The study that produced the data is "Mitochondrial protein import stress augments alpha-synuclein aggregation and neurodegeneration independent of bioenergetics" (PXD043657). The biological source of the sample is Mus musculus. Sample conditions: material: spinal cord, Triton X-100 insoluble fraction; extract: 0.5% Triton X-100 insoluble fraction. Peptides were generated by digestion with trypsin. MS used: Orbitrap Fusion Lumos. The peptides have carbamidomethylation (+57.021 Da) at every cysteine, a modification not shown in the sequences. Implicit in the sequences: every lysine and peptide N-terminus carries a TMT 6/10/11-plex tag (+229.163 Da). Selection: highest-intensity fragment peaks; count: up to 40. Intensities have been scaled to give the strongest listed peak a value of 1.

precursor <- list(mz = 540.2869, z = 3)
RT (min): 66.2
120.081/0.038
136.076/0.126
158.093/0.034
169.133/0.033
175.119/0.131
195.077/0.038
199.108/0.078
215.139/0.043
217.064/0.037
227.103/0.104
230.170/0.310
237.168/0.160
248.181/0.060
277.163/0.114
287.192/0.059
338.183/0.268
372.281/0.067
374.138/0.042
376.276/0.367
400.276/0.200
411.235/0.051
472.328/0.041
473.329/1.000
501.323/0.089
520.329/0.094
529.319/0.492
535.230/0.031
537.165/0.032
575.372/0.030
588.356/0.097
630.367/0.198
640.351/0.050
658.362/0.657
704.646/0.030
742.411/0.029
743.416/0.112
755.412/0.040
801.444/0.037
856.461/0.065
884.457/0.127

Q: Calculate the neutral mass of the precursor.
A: 1617.839 Da; that is (m/z − 1.00728) times 3.

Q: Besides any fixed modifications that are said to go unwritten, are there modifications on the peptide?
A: Yes. Modification(s): oxidation on M7.

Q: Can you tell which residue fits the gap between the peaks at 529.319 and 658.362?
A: Spacing 129.043 -> glutamate (E), residue mass 129.043.

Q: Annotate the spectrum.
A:
376.276: y(1) +K
473.329: y(2) +P
237.168: y(2)++
588.356: y(3) +D
287.192: b(1) +G
400.276: b(2) +L
529.319: b(3) +E
658.362: b(4) +E
755.412: b(5) +P
884.457: b(6) +E
640.351: b(4)-H2O
372.281: a(2)
501.323: a(3)
630.367: a(4)
856.461: a(6)
199.108: int. EP-CO
227.103: int. EP
374.138: int. PEM[+15.9949]
230.170: cleaved tag

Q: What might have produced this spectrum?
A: GLEEPEM[+15.9949]DPK
Confidence: firm

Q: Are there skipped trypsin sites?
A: None.

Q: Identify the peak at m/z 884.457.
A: Ion b(6) is the peak at m/z 884.457: the first 6 residues (GLEEPE), charge 1+.